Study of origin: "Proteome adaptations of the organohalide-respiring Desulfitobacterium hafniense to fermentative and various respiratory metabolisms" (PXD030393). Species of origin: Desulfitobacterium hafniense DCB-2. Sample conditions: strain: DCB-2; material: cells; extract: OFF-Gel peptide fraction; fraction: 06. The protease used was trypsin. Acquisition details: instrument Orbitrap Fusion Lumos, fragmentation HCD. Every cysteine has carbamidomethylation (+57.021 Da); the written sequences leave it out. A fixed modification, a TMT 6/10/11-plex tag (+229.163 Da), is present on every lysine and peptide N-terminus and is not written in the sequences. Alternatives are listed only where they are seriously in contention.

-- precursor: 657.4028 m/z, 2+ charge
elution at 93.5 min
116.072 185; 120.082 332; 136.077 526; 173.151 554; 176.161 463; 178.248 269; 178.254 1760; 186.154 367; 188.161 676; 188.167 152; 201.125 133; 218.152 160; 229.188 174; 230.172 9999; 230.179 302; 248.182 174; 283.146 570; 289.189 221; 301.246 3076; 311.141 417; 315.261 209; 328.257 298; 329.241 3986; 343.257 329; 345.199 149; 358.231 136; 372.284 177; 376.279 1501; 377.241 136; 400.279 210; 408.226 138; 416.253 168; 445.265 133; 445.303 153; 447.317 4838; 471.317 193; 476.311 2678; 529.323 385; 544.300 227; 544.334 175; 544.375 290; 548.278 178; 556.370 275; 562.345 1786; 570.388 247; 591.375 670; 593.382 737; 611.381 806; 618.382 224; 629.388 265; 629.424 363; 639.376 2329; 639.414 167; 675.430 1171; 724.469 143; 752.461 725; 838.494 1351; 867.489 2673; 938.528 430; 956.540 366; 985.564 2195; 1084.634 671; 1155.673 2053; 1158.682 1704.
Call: VFYIDAK 99%
Mods: only the fixed ones | Chemical formula: C58[13C]8H102N10[15N]2O15 | Calculated mass: 1312.7797 Da | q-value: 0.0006 | Source protein: pPIWI-RE three-gene island domain-containing protein (Dhaf_0646, B8FVS5) | Protein's organism: Desulfitobacterium hafniense | Order not shown by the fragments: none
Peaks accounted for:
y1+ 376.279
y2+ 447.317
y3+ 562.345
y4+ 675.430
y5+ 838.494
y6+ 985.564
b1+ 329.241
b2+ 476.311
b3+ 639.376
b4+ 752.461
b5+ 867.489
b6+ 938.528
y3-H2O+ 544.334
a1+ 301.246
a3+ 611.381
a4+ 724.469
int(FY-CO) 283.146
int(FY) 311.141
Imm-F 120.082
Imm-Y 136.077
cleaved tag 230.172